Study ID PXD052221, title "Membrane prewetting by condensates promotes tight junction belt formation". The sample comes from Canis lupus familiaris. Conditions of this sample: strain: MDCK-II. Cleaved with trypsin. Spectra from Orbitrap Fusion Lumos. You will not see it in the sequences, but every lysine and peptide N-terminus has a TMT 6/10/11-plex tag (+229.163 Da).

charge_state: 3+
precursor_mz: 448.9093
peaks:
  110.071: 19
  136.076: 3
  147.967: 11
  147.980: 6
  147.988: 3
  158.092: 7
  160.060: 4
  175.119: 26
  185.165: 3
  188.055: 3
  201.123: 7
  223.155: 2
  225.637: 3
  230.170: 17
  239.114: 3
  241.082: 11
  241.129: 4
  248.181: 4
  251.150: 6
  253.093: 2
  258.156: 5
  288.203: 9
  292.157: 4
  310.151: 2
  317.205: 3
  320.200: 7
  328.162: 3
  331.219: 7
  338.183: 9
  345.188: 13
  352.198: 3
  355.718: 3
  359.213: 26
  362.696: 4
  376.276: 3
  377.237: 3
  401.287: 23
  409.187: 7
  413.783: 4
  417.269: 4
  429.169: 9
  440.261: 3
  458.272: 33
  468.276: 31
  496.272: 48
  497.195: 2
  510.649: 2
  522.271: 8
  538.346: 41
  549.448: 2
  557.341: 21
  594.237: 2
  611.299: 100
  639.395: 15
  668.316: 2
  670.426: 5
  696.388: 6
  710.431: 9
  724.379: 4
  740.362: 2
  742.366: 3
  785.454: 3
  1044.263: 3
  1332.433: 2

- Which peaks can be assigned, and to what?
  - y1 +R, 175.12
- y3 +SM[+15.9949], 409.19
- y4 +L, 522.27
- b1 +E, 359.21
- b2 +H, 496.27
- b3 +D, 611.30
- b4 +L, 724.38
- b4++, 362.70
- y1-NH3, 158.09
- y2-CH4SO, 258.16
- y3-CH4SO, 345.19
- y4-CH4SO, 458.27
- y5-CH4SO, 557.34
- y6-CH4SO, 670.43
- y7-CH4SO, 785.45
- a1, 331.22
- a2, 468.28
- a4, 696.39
- internal-LS, 201.12
- internal-HD, 253.09
- Imm-H, 110.07
- tag ion, 230.17

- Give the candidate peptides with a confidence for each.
  EHDLVLSM[+15.9949]R
Estimated probability: 99%

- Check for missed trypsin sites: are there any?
  No missed sites.

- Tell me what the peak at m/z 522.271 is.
  Ion y4 is the peak at m/z 522.271: the last 4 residues (LSMR), charge 1+.

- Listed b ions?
  b1, b2, b3 and b4.